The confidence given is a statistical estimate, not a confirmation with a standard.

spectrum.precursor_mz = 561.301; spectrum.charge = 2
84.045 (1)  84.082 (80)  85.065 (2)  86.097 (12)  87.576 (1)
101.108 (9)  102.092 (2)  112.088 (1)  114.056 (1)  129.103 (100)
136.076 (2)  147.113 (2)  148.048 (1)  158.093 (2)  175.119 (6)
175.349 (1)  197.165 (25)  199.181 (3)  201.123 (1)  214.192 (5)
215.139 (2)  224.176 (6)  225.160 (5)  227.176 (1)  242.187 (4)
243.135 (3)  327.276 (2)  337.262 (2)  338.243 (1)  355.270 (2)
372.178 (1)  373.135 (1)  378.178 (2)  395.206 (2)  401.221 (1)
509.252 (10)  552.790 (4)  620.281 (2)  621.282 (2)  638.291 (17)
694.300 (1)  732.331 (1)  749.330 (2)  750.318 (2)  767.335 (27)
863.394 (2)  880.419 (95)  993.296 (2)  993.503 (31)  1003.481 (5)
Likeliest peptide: KILEENYGR
Estimated probability: 99%
Molecular formula: C49H80N14O16
Intensity explained: 70%
Bond coverage: 7 of 8
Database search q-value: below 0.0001
Source protein: Farnesyl pyrophosphate synthase ERG20 (ERG20, V6RG22)
Location: 276-284
Observed mass: 1120.587 Da
Peak annotations: 84.05 immonium E-H2O, 84.08 immonium K-NH3, 86.10 immonium L/I, 101.11 a1, 112.09 immonium R-NH3, 136.08 immonium Y, 158.09 y1-NH3, 175.12 y1, 199.18 int. IL-CO, 214.19 a2, 215.14 int. LE-CO, 224.18 b2-H2O, 225.16 b2-NH3, 227.18 int. IL, 242.19 b2, 243.14 int. LE, 327.28 a3, 337.26 b3-H2O, 338.24 b3-NH3, 355.27 b3, 372.18 int. LEE, 373.14 int. EEN, 378.18 y3-NH3, 395.21 y3, 509.25 y4, 552.79 precursor-NH3++, 620.28 y5-H2O, 638.29 y5, 749.33 y6-H2O, 767.34 y6, 863.39 y7-NH3, 880.42 y7, 993.50 y8

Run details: The sample was prepared from Fusarium graminearum. Sample details: extract: stress granule-enriched fraction. Enzyme used for proteolysis: trypsin. Instrument used: Q Exactive.